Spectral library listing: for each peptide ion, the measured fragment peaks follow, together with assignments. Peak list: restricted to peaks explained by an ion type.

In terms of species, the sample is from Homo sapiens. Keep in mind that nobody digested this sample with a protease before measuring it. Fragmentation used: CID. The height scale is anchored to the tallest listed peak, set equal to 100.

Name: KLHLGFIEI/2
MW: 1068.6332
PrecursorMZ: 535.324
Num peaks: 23
242.184 2 b2
243.134 19 y2-H2O
251.149 2 int LH
261.144 3 y2
318.179 2 int LGF
361.232 3 b3-H2O
374.228 4 y3
379.243 8 b3
405.255 10 b7^2
460.771 6 b8-H2O^2
469.776 100 b8^2
492.327 11 b4
526.319 18 precursor-H2O^2
549.343 2 b5
560.303 2 y5-H2O
578.316 2 y5
679.394 1 b6-NH3
691.398 7 y6
696.417 11 b6
792.472 2 b7-NH3
809.503 35 b7
828.461 4 y7
938.543 14 b8
Chance of being right: 98%

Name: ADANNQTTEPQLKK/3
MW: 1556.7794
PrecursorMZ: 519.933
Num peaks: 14
187.068 5 b2
307.205 6 y5^2
422.246 3 y7^2
457.914 7 y12^3
472.772 4 y8^2
513.927 5 precursor-H2O^3
593.826 17 y10^2
650.845 19 y11^2
677.852 6 y12-NH3^2
686.364 100 y12^2
734.873 4 y13-H2O^2
735.369 7 y13-NH3^2
743.880 13 y13^2
744.386 14 y13^2 isotope
Chance of being right: 99%